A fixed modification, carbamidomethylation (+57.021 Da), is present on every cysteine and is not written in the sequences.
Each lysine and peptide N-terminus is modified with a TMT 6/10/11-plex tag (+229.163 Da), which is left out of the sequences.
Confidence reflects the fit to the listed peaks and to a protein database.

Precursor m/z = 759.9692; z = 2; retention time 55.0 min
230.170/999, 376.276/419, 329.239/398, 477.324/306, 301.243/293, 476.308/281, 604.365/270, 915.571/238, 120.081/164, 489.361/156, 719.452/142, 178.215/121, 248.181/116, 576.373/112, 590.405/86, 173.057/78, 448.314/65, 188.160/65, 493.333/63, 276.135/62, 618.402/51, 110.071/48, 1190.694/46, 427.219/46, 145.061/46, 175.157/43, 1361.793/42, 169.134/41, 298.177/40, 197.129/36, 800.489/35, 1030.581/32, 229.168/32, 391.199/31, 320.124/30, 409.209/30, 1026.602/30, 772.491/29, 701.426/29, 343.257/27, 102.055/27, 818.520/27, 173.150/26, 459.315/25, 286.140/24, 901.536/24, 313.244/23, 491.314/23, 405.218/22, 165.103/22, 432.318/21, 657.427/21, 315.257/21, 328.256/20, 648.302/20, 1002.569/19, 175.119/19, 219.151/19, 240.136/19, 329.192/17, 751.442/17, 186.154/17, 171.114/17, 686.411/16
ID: VFQPVTELK
P(correct): 0.99
Runners-up: none close
Modifications: only the fixed ones; Monoisotopic mass: 1517.9223 Da; Error: +1.0 ppm; Explained intensity: 72%; Bonds covered: 8 of 8; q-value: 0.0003; From protein: ATP-dependent 6-phosphofructokinase, muscle type (Pfkm, P47857); Residues: 719-727; Species: Mus musculus; Precursor neutral mass: 1517.924 Da; Peptide ends: one end was not made by the enzyme; Order not fixed by the main ion series: none
Assigned peaks: 102.06 (Imm-E), 120.08 (Imm-F), 169.13 (internal PV-CO), 197.13 (internal PV), 230.17 (intact tag), 276.14 (internal FQ), 298.18 (internal PVT), 301.24 (a1), 329.24 (b1), 376.28 (y1), 427.22 (internal PVTE), 448.31 (a2), 476.31 (b2), 489.36 (y2), 576.37 (a3), 604.37 (b3), 618.40 (y3), 701.43 (b4), 719.45 (y4), 772.49 (a5), 800.49 (b5), 818.52 (y5), 901.54 (b6), 915.57 (y6), 1026.60 (y7-NH3), 1030.58 (b7), 1190.69 (y8)

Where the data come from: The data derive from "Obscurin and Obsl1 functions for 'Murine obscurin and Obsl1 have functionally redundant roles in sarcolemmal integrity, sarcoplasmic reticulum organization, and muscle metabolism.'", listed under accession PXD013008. This sample is of Mus musculus origin. Conditions of this sample: run type: fraction series; material: soleus muscle. Digestion protease: trypsin. Run on LTQ Orbitrap Elite, fragmented with HCD.